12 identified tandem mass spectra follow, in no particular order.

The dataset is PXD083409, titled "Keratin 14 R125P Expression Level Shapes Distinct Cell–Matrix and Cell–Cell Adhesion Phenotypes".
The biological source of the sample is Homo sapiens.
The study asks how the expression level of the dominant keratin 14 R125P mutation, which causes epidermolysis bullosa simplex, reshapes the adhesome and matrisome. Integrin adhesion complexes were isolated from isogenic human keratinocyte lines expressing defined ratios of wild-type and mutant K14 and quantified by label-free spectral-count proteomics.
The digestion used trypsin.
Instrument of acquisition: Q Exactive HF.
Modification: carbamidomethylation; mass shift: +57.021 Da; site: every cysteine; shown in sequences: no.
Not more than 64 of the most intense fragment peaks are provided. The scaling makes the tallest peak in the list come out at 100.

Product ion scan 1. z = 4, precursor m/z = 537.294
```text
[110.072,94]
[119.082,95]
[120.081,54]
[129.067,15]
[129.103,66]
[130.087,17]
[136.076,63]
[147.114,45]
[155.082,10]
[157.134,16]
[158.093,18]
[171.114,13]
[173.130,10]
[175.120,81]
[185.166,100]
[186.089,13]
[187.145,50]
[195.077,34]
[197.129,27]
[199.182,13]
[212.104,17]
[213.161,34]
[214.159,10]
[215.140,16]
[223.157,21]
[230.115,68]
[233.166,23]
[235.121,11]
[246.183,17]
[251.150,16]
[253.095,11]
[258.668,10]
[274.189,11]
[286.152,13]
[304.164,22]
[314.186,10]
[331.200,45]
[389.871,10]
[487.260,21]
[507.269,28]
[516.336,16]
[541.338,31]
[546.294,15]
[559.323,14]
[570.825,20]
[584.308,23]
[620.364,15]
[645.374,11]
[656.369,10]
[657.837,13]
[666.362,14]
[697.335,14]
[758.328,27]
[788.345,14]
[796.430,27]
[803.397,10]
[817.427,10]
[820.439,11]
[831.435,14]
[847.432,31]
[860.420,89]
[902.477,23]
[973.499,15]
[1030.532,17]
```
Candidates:
- HIQQIVLFHQAGEEGGKVR	very strong, 99%
Marked peaks: 110.072: imm(H); 175.120: y1; 120.081: imm(F); 507.269: b4; 584.308: y11++; 902.477: y9; 223.157: a2; 158.093: y1-NH3; 1030.532: y10; 516.336: y5; 251.150: b2; 620.364: b5; 831.435: y8; 657.837: y12++; 274.189: y2; 645.374: y6; 314.186: y6-H2O++; 258.668: y5++; 389.871: y11+++

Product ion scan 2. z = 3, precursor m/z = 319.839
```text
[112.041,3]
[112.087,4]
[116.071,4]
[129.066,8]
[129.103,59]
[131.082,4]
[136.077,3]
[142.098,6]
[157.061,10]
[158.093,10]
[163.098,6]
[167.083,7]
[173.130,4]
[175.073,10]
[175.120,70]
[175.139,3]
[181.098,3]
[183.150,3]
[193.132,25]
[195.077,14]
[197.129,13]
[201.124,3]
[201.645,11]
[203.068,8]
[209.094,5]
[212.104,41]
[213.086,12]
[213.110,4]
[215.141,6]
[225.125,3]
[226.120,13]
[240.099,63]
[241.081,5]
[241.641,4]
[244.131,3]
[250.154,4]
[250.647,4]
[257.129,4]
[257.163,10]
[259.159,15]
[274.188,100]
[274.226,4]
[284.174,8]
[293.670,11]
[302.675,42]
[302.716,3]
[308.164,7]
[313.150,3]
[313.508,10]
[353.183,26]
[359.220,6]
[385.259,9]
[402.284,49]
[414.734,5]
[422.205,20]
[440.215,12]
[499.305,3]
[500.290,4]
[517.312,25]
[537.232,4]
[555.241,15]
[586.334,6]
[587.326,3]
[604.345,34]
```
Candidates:
- [-17.0265]-QELSDKVR	very strong, 99%
Marked peaks: 274.188: y2; 175.120: y1; 402.284: y3; 302.675: y5++; 604.345: y5; 517.312: y4; 193.132: y3-NH3++; 259.159: y4++; 213.086: a2; 201.645: y3++; 293.670: y5-H2O++; 175.073: int SD-CO; 158.093: y1-NH3; 257.163: y2-NH3; 385.259: y3-NH3; 203.068: int SD; 359.220: y6++; 586.334: y5-H2O; 241.081: b2; 414.734: y7-H2O++; 173.130: int LS-CO; 250.154: y4-H2O++; 112.087: imm(R-NH3); 250.647: y4-NH3++; 244.131: int DK; 201.124: int LS; 112.041: b1; 499.305: y4-H2O

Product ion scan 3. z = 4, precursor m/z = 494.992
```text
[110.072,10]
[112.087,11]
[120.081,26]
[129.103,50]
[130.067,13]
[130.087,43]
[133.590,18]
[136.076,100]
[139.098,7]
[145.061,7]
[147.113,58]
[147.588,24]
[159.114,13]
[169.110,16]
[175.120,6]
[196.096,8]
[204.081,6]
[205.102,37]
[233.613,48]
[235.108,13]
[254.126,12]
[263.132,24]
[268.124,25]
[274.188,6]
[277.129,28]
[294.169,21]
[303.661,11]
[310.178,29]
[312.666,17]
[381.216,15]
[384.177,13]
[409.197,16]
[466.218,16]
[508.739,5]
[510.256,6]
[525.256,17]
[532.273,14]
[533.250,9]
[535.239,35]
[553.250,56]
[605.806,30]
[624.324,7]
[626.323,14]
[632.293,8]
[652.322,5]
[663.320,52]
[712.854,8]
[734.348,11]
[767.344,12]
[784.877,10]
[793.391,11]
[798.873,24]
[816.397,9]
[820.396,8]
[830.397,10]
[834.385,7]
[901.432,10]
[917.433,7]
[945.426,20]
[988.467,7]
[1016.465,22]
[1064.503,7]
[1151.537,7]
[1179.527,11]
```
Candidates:
- RHDGSVDFNRPWEAYK	very strong, 99%
Marked peaks: 136.076: imm(Y); 147.113: y1; 553.250: b5; 663.320: y10++; 129.103: y1-H2O; 233.613: b4++; 130.087: y1-NH3; 205.102: b3++; 535.239: b5-H2O; 605.806: y9++; 310.178: y2; 277.129: b5++; 120.081: imm(F); 268.124: b5-H2O++; 798.873: b13++; 147.588: b2++; 294.169: b2; 525.256: a5; 409.197: b3; 466.218: b4; 381.216: y3; 532.273: y8++; 235.108: int AY; 384.177: b7++; 767.344: b7; 734.348: b12++; 112.087: imm(R-NH3); 793.391: y6; 110.072: imm(H); 784.877: y13++; 533.250: int DFNR; 196.096: b3-H2O++; 712.854: y11++; 624.324: a6; 834.385: b14++; 145.061: int GS; 510.256: y4; 652.322: b6

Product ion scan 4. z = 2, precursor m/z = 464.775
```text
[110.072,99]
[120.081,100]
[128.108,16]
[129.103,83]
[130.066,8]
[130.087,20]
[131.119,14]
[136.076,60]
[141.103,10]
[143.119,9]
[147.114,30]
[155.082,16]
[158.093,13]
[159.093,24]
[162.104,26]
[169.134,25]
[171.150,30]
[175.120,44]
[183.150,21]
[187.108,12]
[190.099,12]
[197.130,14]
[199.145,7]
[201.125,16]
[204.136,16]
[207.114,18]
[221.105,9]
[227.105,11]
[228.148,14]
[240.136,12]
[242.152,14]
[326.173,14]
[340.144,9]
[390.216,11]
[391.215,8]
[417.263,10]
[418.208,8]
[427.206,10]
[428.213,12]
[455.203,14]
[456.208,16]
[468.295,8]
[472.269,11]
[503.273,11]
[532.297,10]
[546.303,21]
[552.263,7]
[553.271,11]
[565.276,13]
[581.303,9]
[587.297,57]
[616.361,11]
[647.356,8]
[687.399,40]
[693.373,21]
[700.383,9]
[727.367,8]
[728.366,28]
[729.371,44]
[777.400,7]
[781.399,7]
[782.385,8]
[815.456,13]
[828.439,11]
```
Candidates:
- IQAIAWAR	strong, 90%
Marked peaks: 175.120: y1; 687.399: y6; 159.093: imm(W); 228.148: y2-H2O; 242.152: b2; 815.456: y7; 158.093: y1-NH3; 503.273: y4; 616.361: y5

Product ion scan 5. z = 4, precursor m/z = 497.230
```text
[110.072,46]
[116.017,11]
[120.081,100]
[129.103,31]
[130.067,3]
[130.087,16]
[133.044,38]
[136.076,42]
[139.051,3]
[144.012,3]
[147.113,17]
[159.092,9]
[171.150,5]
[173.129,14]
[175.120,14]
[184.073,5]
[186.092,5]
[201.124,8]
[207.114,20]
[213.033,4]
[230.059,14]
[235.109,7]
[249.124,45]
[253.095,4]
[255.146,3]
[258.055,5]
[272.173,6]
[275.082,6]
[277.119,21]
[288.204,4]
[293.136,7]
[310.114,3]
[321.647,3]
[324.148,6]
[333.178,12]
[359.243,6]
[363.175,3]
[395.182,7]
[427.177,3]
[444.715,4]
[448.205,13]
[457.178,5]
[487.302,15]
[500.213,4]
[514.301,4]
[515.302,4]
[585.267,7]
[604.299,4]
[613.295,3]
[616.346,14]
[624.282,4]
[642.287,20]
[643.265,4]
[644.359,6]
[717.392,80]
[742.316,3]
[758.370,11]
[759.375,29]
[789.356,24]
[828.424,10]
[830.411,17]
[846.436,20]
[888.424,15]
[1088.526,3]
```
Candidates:
- CNDGKWHTVVFGHDGEK	very strong, 99%
Marked peaks: 120.081: imm(F); 110.072: imm(H); 133.044: a1; 129.103: y1-H2O; 789.356: y7; 642.287: y6; 147.113: y1; 130.087: y1-NH3; 888.424: y8; 173.129: int TV-CO; 448.205: y4; 333.178: y3; 159.092: imm(W); 201.124: int TV; 395.182: y7++; 585.267: y5; 293.136: y5++; 324.148: int WH; 275.082: b2; 258.055: b2-NH3; 624.282: y6-H2O; 500.213: b8++; 253.095: int HD; 444.715: y8++; 604.299: y11-H2O++; 310.114: int GHD; 130.067: y2-NH3++; 321.647: y6++

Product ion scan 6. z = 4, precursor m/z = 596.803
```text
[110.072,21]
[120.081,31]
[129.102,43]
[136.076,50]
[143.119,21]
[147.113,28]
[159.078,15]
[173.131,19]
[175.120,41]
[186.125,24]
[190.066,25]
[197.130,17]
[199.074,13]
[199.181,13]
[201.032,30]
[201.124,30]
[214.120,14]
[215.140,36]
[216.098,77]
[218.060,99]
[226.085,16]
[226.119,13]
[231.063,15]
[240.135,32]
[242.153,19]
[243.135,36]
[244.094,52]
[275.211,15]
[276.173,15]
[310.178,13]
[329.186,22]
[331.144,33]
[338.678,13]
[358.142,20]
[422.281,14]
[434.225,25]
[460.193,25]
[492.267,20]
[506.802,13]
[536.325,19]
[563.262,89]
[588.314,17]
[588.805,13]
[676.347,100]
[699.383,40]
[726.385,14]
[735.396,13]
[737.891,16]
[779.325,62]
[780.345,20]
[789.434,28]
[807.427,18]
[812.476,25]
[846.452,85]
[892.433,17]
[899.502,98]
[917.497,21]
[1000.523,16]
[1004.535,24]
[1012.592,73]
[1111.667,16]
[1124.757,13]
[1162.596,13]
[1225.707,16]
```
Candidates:
- GCIELDDLNENVLSLYNFKK	very strong, 99%
Marked peaks: 218.060: b2; 899.502: y7; 1012.592: y8; 136.076: imm(Y); 129.102: y1-H2O; 699.383: y5; 331.144: b3; 120.081: imm(F); 147.113: y1; 460.193: b4; 812.476: y6; 190.066: a2; 358.142: int NEN; 536.325: y4; 1111.667: y9; 1225.707: y10; 275.211: y2; 726.385: y12-NH3++; 422.281: y3; 506.802: y8++

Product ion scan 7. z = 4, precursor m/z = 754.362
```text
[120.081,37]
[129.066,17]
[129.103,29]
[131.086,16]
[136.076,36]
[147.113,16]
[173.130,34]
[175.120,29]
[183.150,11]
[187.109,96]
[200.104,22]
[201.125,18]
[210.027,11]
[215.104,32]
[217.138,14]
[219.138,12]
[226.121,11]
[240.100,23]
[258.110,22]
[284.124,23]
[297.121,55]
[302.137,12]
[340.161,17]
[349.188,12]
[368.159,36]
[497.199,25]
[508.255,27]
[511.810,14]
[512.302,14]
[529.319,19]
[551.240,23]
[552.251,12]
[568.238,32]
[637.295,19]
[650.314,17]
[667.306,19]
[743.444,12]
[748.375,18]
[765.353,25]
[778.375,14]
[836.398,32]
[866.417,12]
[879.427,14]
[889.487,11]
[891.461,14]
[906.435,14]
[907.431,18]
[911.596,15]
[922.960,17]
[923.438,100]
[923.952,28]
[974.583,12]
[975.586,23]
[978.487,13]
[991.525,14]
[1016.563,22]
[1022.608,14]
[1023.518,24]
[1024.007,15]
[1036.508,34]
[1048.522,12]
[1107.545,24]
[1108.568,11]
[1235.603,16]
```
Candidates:
- [-17.0265]-QQGAEAVQAQQLAEGASEQALSAQEGFER	very strong, 99%
Marked peaks: 923.438: y8; 297.121: b3; 120.081: imm(F); 368.159: b4; 1036.508: y9; 568.238: b6; 836.398: y7; 175.120: y1; 508.255: y4; 765.353: y6; 497.199: b5; 1107.545: y10; 240.100: b2; 258.110: int GAE; 667.306: b7; 637.295: y5; 340.161: a4; 1235.603: b12; 866.417: b9; 226.121: y3++

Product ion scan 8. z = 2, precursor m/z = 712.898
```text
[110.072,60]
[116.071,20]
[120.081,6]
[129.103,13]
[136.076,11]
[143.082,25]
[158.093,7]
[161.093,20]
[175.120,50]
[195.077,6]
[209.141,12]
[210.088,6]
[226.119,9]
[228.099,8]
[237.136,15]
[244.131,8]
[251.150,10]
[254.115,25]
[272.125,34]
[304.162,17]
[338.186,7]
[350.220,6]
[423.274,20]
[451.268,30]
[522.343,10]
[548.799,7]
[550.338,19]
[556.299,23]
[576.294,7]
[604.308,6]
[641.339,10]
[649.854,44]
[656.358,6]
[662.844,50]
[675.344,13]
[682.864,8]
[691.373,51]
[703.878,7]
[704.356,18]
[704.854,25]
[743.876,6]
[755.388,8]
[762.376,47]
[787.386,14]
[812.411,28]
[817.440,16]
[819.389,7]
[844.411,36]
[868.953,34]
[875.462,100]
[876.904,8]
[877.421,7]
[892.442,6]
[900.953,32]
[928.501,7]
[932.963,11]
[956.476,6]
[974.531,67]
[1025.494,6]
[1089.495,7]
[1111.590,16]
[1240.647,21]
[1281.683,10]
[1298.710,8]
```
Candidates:
- LSLHVLSATQAER	very strong, 99%
Marked peaks: 875.462: y8; 974.531: y9; 110.072: imm(H); 175.120: y1; 762.376: y7; 451.268: b4; 556.299: y10++; 423.274: a4; 550.338: b5; 304.162: y2; 1111.590: y10; 675.344: y6; 522.343: a5; 158.093: y1-NH3; 338.186: int SLH; 350.220: int LHV; 656.358: y12++; 604.308: y5

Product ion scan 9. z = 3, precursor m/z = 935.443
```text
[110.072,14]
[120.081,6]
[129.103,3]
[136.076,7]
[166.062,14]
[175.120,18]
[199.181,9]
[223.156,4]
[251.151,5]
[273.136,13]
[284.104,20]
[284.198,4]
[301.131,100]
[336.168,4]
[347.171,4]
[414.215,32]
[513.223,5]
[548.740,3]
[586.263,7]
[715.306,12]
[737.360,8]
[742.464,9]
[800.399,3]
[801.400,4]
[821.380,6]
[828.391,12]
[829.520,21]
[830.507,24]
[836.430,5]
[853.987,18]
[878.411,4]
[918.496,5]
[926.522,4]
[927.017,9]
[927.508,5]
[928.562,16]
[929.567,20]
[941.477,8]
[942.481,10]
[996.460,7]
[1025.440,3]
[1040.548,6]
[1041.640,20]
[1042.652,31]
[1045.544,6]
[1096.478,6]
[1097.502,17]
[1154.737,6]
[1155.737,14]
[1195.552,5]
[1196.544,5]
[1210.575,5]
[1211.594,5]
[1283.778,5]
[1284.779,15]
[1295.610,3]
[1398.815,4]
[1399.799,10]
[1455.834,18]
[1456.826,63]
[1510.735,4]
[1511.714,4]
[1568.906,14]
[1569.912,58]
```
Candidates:
- DASRDYIGM[+15.9949]AVVDGQLTCVYNLGDR	strong, 90%
Marked peaks: 175.120: y1; 1097.502: y9; 737.360: y6; 996.460: y8; 136.076: imm(Y); 1096.478: b10; 821.380: b7; 836.430: y7; 1195.552: b11; 513.223: b9++; 878.411: b8; 347.171: y3; 548.740: b10++; 1025.440: b9

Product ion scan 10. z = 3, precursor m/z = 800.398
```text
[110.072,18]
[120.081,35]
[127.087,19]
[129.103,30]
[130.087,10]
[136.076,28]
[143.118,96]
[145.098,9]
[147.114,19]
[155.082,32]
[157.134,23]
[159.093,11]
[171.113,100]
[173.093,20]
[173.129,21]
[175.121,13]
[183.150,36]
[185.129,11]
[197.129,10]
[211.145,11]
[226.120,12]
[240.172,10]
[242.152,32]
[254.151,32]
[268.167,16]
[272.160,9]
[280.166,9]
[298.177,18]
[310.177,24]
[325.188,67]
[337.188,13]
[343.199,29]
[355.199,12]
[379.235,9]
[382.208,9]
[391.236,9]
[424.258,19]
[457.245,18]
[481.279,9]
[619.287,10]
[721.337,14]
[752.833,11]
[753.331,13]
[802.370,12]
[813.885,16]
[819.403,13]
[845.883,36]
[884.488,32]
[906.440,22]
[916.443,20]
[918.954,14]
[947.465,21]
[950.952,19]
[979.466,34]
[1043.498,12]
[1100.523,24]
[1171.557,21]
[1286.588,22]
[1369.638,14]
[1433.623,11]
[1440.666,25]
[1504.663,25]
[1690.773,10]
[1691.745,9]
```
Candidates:
- AVATVGPISVAM[+15.9949]DAGHSSFQFYK	very strong, 99%
Marked peaks: 171.113: b2; 143.118: a2; 325.188: b4-H2O; 845.883: y15++; 183.150: int PI-CO; 120.081: imm(F); 979.466: y18++; 254.151: int VGP; 155.082: int GP; 242.152: b3; 129.103: y1-H2O; 343.199: b4; 136.076: imm(Y); 1504.663: y13; 1440.666: y13-CH4SO; 310.177: y2; 1100.523: y9; 906.440: y7; 1286.588: y11; 1171.557: y10; 947.465: y18-CH4SO++; 173.093: int AT; 147.114: y1; 127.087: int GP-CO; 950.952: y17++; 424.258: b5-H2O; 457.245: y3; 298.177: int PIS; 110.072: imm(H); 813.885: y15-CH4SO++; 268.167: int GPI; 918.954: y17-CH4SO++; 753.331: y13++ iso1; 819.403: y6; 1043.498: y8; 802.370: y14++; 355.199: int TVGP; 752.833: y13++; 1433.623: y12; 211.145: int PI; 130.087: y1-NH3; 1690.773: y15; 481.279: b6-H2O; 145.098: int AT-CO; 272.160: int VAT; 280.166: int PIS-H2O

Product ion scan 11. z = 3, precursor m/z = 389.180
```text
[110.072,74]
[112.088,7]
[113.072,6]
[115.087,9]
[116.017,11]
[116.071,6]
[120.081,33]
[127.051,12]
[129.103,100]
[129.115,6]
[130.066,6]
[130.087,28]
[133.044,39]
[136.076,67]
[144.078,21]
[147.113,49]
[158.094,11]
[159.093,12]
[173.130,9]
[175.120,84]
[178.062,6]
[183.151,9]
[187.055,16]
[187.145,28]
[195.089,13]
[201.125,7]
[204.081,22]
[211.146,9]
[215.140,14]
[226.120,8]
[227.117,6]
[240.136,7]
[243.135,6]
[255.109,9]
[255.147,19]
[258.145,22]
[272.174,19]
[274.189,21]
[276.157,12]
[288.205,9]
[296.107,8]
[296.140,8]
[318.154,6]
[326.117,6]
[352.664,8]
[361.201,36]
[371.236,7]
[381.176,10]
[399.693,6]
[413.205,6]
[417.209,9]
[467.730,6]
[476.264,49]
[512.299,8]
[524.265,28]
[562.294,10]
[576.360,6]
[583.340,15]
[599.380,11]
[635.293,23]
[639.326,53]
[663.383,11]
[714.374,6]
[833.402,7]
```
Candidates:
- CATGHYGFPR	very strong, 99%
Marked peaks: 175.120: y1; 110.072: imm(H); 136.076: imm(Y); 639.326: y5; 476.264: y4; 133.044: a1; 120.081: imm(F); 204.081: a2; 272.174: y2; 255.147: y2-NH3; 195.089: int GH; 158.094: y1-NH3; 417.209: y7++; 112.088: imm(R-NH3); 833.402: y7; 467.730: y8++; 129.115: imm(R)

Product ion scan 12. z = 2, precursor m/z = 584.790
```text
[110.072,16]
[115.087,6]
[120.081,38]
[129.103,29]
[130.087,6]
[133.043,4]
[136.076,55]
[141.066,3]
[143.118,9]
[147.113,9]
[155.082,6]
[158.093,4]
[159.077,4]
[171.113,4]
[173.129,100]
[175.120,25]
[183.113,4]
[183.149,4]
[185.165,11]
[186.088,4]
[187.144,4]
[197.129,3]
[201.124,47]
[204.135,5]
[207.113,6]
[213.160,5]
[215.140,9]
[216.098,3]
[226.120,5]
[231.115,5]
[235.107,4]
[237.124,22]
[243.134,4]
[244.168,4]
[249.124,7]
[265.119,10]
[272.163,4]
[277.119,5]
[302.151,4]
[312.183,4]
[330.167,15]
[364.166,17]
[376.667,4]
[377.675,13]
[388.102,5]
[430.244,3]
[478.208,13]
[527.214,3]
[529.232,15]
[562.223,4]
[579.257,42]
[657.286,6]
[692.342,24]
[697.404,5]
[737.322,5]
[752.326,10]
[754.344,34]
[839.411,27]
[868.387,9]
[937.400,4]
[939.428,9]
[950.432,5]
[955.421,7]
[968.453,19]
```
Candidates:
- SLEFITNCGK	very strong, 99%
Marked peaks: 173.129: a2; 201.124: b2; 579.257: y5; 120.081: imm(F); 129.103: y1-H2O; 839.411: y7; 692.342: y6; 968.453: y8; 364.166: y3; 330.167: b3; 478.208: y4; 147.113: y1; 215.140: int IT; 249.124: int EF-CO; 130.087: y1-NH3; 204.135: y2; 277.119: int EF; 187.144: int IT-CO; 133.043: imm(C(cam)); 243.134: int LE; 183.113: b2-H2O; 197.129: int IT-H2O; 216.098: int TN